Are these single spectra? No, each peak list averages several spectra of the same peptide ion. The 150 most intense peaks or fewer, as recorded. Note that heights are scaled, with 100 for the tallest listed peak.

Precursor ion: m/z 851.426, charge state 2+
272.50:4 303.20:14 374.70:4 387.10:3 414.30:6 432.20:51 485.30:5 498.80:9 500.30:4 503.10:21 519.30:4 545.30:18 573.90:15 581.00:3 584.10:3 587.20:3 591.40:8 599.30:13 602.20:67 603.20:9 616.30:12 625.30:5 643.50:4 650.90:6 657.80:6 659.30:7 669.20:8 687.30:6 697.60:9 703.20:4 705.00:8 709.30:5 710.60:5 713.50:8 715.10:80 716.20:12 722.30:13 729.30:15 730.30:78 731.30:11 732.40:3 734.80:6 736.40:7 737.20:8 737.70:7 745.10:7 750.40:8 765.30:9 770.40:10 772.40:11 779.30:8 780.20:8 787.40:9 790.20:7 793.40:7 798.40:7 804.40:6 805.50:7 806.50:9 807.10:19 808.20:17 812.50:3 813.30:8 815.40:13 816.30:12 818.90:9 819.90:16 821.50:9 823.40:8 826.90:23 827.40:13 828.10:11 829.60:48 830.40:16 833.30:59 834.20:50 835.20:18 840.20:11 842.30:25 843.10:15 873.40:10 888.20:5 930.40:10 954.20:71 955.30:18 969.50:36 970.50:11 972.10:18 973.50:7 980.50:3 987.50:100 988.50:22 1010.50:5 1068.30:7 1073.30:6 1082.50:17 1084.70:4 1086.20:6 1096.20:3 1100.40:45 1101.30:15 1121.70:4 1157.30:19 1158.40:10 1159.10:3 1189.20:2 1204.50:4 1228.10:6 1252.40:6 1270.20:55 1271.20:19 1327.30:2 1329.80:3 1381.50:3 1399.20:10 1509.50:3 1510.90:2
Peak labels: y2 +QR 303.20; y3 +E 432.20; y4 +L 545.30; y5 +A 616.30; y6 +N 730.30; y7 +V 829.60; y8 +T 930.40; y9 +G 987.50; y10 +I 1100.40; y12 2+ +DV 657.80; b4 503.10; b5 +V 602.20; b6 +I 715.10; b7 +G 772.40; b8 +T 873.40; b11 +VNA 1157.30; y5-NH3 599.30; y10-H2O 1082.50; b5-H2O 584.10; b10-H2O 1068.30; b12-H2O 1252.40; b13-H2O 1381.50; b14-H2O 1509.50; a6 687.30; prec-H2O 2+ 842.30; b5 M+1 603.20; b6 M+1 716.20; y6 M+1 731.30; y7 M+1 830.40; y9 M+1 988.50; y10 M+1 1101.30; b11 M+1 1158.40
Candidate sequences:
* Q(pyro)EFDVIGTVNALEQR (prob. 99%)
Modified residues: cyclisation to pyroglutamate on Q1
Theoretical neutral mass: 1700.8370 Da
Order not shown by the fragments: Q1-F3, Q14-R15

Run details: The origin of the sample is Escherichia coli. How were the ions fragmented? By CID. Low-resolution MS/MS; allow 0.5 m/z on fragment masses.